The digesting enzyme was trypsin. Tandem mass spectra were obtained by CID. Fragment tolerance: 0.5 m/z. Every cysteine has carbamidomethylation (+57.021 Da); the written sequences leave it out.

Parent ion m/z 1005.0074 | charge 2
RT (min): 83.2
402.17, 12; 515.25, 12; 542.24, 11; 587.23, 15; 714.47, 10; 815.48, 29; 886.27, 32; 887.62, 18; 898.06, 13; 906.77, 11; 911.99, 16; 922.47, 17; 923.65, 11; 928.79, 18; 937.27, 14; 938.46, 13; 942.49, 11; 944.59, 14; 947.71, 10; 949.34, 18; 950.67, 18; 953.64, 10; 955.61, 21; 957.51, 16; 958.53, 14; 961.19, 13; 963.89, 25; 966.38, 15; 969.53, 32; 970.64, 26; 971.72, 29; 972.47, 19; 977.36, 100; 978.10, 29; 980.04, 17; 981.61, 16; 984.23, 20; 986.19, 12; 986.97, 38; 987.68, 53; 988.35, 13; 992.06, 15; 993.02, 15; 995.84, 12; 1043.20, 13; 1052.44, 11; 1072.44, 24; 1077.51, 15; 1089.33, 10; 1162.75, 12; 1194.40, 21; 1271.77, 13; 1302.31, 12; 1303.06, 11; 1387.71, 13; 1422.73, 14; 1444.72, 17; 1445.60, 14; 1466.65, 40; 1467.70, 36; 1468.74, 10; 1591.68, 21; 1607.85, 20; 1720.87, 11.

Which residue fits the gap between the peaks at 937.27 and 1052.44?
The distance between the peaks is 115.17, which fits the residue mass of aspartate (D), 115.03.

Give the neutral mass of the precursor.
Neutral mass = 2 × (m/z − 1.00728) = 2008.000 Da.

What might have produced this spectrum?
AFAQFGSDLDAATQALLNR
Conf.: 99%
Lower-ranked matches: none

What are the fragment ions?
* 402.17 = y3
* 515.25 = y4
* 714.47 = y6
* 815.48 = y7
* 886.27 = y8
* 937.27 = b9
* 957.51 = y9
* 969.53 = y18++
* 995.84 = p-H2O++
* 1052.44 = b10
* 1072.44 = y10
* 1194.40 = b12
* 1387.71 = y13
* 1444.72 = y14
* 1445.60 = y14 13C
* 1591.68 = y15
* 1607.85 = b16
* 1720.87 = b17

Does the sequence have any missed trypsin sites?
The peptide contains none.